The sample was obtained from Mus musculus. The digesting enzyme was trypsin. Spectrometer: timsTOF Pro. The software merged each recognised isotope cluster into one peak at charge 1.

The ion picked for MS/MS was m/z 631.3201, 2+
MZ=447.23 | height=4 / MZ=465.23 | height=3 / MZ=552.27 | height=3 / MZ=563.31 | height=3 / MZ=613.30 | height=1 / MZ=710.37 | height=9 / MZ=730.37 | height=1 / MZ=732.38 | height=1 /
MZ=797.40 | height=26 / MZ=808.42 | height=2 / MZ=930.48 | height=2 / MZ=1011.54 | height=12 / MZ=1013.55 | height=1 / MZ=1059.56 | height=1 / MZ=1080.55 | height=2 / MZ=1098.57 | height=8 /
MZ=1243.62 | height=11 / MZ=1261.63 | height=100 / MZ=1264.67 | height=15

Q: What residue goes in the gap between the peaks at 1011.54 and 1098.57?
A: The step is 87.03; serine (S) has residue mass 87.03 and matches it.

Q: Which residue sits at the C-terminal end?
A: Residue: lysine (K).

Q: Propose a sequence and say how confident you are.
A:
- YSK(hib)SFSDTLK, 90%

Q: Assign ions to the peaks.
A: {"b3-H2O": 447.23, "b3": 465.23, "b4": 552.27, "y5": 563.31, "y6": 710.37, "y7": 797.40, "y8": 1011.54, "y9": 1098.57, "precursor": 1261.63}

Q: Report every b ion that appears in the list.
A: b3 and b4.

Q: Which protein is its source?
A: Programmed cell death protein 10 (Pdcd10, Q8VE70), residues 170 to 179.

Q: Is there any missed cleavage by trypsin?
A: Missed cleavages: none.

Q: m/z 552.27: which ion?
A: m/z 552.27 = b4; the first 4 residues (YSKS), charge 1+.